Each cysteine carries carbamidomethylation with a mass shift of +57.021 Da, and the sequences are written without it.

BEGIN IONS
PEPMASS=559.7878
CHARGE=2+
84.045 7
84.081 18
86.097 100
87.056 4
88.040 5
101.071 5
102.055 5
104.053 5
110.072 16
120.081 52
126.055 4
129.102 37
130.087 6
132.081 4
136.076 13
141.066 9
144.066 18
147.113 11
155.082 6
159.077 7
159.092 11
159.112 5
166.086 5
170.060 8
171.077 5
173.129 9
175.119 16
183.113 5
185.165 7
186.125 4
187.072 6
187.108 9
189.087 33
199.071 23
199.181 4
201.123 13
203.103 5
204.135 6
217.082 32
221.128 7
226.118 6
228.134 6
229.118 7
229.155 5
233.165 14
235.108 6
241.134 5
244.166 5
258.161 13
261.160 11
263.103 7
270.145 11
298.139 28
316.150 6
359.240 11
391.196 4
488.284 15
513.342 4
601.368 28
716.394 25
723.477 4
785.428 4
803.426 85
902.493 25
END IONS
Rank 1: DTVSDLEALR (0.99)
PTMs: none | Calculated monoisotopic mass: 1117.5615 Da | Precursor mass error: -0.4 ppm | Intensity explained: 56% | From protein: Dynactin subunit 1 (NEMVEDRAFT_v1g81224, A7RGS4) | Residues: 382-391 | Stretches of unproven order: D1-T2, A8-L9
Peak annotations: 175.119 y1; 359.240 y3; 488.284 y4; 601.368 y5; 716.394 y6; 803.426 y7; 902.493 y8; 217.082 b2; 316.150 b3; 199.071 b2-H2O; 298.139 b3-H2O; 88.040 a1; 189.087 a2; 159.112 int VS-CO; 173.129 int TV-CO; 183.113 int TV-H2O; 187.108 int VS; 201.123 int TV; 229.118 int DL; 84.045 E-H2O immonium; 86.097 L/I immonium; 102.055 E immonium

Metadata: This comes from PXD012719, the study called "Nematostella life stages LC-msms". Sample source (organism): Nematostella vectensis. Peptides were generated by digestion with trypsin. Data were collected on Q Exactive. Multiply charged fragments may be listed at their singly charged m/z, since the data were charge-deconvoluted.